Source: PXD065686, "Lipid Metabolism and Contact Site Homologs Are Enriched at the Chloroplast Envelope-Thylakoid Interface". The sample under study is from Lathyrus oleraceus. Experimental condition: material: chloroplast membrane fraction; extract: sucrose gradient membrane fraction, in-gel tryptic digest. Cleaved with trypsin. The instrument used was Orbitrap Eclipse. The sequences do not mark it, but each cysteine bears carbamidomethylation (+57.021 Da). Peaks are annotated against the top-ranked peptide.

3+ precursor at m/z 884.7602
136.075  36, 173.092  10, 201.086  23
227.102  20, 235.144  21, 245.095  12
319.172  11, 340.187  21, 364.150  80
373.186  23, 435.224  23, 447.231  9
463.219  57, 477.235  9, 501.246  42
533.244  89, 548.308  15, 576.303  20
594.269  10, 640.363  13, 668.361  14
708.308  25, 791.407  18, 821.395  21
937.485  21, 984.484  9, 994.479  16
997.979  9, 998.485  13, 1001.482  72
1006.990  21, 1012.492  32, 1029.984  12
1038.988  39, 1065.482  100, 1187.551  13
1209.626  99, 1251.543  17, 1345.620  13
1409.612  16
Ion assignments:
y9	1065.482
y9 2+	533.244
b3	364.150
y9-CH4SO	1001.482
b4	463.219
y9-CH4SO 2+	501.246
y20 2+	1038.988
Y immonium	136.075
y6	708.308
a4	435.224
b2	201.086
int LPE	340.187
y20-CH4SO 2+	1006.990
y7	821.395
int PE	227.102
b5	576.303
y11	1251.543
y13	1409.612
a5	548.308
y13-CH4SO	1345.620
y11-CH4SO	1187.551
int PM(+15.99)	245.095
y20-H2O 2+	1029.984
y3	319.172
a2	173.092
y5	594.269
y4	447.231
Assignment: AEYVLPELTGGLGTGEPM(+15.99)LNM(+15.99)QSGR
Est. probability: 99%
Theoretical neutral mass: 2651.2571 Da
Cleavages seen: 12 of 24
Protein: DUF7781 domain-containing protein (KIW84_040646, A0A9D5AQ22)
Protein positions: 145-169
Organism: Pisum sativum
Measured neutral mass: 2651.259 Da
Residues the ladder does not order: A1-E2, P6-L12, G13-T14, G15-E16, P17-M18, S23-R25